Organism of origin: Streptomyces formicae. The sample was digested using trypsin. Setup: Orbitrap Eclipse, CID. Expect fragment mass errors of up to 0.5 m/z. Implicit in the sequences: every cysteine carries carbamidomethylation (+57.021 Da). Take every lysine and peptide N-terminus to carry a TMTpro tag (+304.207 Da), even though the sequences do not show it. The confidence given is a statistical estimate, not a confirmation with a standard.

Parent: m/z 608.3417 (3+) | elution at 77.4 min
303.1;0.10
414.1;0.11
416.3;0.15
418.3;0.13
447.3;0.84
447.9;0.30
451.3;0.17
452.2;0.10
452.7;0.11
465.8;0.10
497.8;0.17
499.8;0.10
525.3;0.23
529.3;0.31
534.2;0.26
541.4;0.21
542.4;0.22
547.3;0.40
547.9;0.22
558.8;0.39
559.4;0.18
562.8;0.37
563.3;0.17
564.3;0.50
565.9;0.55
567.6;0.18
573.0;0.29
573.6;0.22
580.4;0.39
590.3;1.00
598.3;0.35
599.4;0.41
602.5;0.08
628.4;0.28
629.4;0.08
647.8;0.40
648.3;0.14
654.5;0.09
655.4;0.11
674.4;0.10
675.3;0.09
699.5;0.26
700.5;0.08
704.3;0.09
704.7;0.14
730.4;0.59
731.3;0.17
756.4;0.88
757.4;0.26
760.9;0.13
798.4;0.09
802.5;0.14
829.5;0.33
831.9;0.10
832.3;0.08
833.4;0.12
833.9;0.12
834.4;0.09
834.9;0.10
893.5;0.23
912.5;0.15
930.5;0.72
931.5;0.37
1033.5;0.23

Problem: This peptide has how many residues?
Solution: A total of 14 residues.

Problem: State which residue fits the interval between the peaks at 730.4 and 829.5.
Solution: A residue mass of 99.1, that of valine (V), matches the observed gap of 99.1.

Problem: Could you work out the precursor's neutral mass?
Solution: 1822.003 Da, obtained as 3 × (m/z − 1.00728).

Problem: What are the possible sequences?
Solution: FYDVTHGAVLIAGR
Assignment confidence: secure, 99%

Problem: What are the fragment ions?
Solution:
756.4 y8
447.3 y9²⁺
930.5 b5
730.4 b3
647.8 b9²⁺
547.3 y11²⁺
931.5 b5 iso1
562.8 b7²⁺
598.3 b8²⁺
829.5 b4
529.3 y5
628.4 y6
534.2 b6²⁺
699.5 y7
757.4 y8 iso1
893.5 y9
731.3 b3 iso1
497.8 y10²⁺
912.5 b5-H2O
416.3 y4
704.7 b10²⁺
760.9 b11²⁺
303.1 y3
700.5 y7 iso1
602.5 precursor-H2O³⁺
629.4 y6 iso1